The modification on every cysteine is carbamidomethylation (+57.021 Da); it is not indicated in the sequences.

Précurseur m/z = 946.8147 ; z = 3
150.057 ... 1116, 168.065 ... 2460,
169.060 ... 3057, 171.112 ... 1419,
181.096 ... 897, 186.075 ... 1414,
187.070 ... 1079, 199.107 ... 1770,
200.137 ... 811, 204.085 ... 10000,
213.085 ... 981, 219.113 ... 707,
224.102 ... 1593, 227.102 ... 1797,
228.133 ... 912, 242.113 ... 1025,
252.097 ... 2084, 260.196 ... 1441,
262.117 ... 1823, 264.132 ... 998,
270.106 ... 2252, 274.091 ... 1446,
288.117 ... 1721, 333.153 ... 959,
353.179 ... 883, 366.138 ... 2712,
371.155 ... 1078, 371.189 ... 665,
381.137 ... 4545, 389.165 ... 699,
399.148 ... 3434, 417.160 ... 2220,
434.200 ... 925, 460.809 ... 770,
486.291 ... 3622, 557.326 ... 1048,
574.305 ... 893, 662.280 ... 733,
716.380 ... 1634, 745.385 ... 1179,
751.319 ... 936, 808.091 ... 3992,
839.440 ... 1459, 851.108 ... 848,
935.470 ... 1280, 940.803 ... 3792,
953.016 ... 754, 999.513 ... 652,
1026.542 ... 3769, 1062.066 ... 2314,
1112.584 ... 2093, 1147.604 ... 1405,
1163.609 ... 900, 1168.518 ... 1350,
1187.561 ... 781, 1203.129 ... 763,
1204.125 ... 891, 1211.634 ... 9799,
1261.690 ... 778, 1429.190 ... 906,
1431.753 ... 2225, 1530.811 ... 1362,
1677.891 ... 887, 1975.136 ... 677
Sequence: EGTEPTTAFNLFVGNLNFNKSAPELK (confidence 99%)
Modified residues: none
Molecular formula: C128H196N32O41
Calculated monoisotopic mass: 2837.4236 Da
Precursor error: -0.5 ppm
Share of listed intensity explained: 58%
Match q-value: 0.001
Neutral mass: 2837.422 Da
Peak labels: 1211.634: y22²⁺ | 940.803: p-H2O³⁺ | 1026.542: y18²⁺ | 486.291: y4 | 399.148: b4-H2O | 169.060: b2-H2O | 1062.066: y19²⁺ | 270.106: b3-H2O | 1431.753: y13 | 417.160: b4 | 1112.584: y20²⁺ | 262.117: int. FN | 227.102: int. EP | 199.107: int. PT | 288.117: b3 | 716.380: y13²⁺ | 839.440: y15²⁺ | 260.196: y2 | 171.112: int. PT-CO | 1147.604: y10 | 1530.811: y14 | 187.070: b2 | 557.326: y5 | 333.153: int. AFN | 434.200: int. TAFN | 228.133: int. NL | 181.096: int. PT-H2O | 574.305: y10²⁺ | 1677.891: y15 | 851.108: y23³⁺ | 200.137: int. NL-CO | 1203.129: y22-NH3²⁺ | 953.016: y17²⁺ | 219.113: int. AF | 389.165: a4 | 371.189: int. PTTA

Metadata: Enzyme: trypsin. MS/MS fragmentation: HCD.